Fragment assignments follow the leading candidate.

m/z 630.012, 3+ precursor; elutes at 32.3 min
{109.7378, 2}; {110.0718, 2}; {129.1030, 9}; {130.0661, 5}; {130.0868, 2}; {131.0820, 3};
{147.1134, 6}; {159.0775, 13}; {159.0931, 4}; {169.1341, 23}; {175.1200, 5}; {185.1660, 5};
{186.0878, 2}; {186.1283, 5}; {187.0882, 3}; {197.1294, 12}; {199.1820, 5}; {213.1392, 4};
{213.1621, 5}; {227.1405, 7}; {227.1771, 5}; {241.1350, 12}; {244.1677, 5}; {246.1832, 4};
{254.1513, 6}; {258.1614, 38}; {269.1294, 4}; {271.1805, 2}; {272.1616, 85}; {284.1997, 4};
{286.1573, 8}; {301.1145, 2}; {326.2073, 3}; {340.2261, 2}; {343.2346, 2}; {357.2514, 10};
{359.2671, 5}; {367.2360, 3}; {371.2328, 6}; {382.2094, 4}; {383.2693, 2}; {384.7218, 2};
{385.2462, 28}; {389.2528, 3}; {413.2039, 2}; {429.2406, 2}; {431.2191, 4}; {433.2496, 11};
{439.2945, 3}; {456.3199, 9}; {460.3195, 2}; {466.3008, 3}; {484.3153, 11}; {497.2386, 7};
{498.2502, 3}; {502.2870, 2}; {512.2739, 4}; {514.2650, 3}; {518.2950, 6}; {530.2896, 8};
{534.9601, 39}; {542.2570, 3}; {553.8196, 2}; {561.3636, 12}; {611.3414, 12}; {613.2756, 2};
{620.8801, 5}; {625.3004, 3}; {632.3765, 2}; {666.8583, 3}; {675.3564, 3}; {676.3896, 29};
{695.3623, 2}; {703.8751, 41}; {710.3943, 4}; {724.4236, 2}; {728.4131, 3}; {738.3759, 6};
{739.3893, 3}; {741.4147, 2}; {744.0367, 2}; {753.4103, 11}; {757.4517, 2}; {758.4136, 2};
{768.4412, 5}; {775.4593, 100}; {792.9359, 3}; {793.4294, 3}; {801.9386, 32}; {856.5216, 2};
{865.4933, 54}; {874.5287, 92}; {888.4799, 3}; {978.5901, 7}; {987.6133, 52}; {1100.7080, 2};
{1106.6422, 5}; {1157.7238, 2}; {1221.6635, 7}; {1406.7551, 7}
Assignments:
110.0718  H immonium
159.0931  W immonium
175.1200  y1
186.1283  y3-H2O++
254.1513  internal PVG
258.1614  a2
286.1573  b2
301.1145  internal GQD
382.2094  internal PVGQ
384.7218  y6++
389.2528  y3
433.2496  y7++
497.2386  internal PVGQD
518.2950  y4
534.9601  y14+++
553.8196  y9++
611.3414  y10++
625.3004  internal PVGQDQ
666.8583  y11-NH3++
675.3564  y11++
695.3623  y12-NH3++
703.8751  y12++
753.4103  y13++
768.4412  y6
792.9359  y14-H2O++
793.4294  y14-NH3++
801.9386  y14++
865.4933  y7
978.5901  y8
1106.6422  y9
1221.6635  y10
1406.7551  y12
Call: WVPVGQDQLPHLELTR (0.99)
Mods: none; Molecular formula: C86H134N24O24; Calculated mass: 1887.0003 Da; Bond coverage: 12 of 15; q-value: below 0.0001; Protein: Tryptophan--tRNA ligase (trpS, Q72FS1); Position in protein: 148-163; Observed mass: 1887.014 Da; Residues the ladder does not order: W1-V2, H11-L12, L14-T15
Further peaks fit a co-eluting peptide: TGLLVVDTTLVK [z=2] - y1 147.1134, b2 159.0775, y2 246.1832, b3 272.1616, y3 359.2671, b4 385.2462, b5 484.3153, y5 561.3636, y6 676.3896, y7 775.4593, y8 874.5287, y9 987.6133, y11 1157.7238

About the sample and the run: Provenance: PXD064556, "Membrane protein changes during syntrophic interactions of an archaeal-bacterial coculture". Species in the dataset: Nitratidesulfovibrio vulgaris str. Hildenborough and Methanococcus maripaludis S2. The sample: material: whole cells; medium: CCMA medium, anaerobic, 37 °C; time: stationary phase. The proteins underwent trypsin digestion. Mass spectrometer: Orbitrap Exploris 480. Fragmentation method: HCD.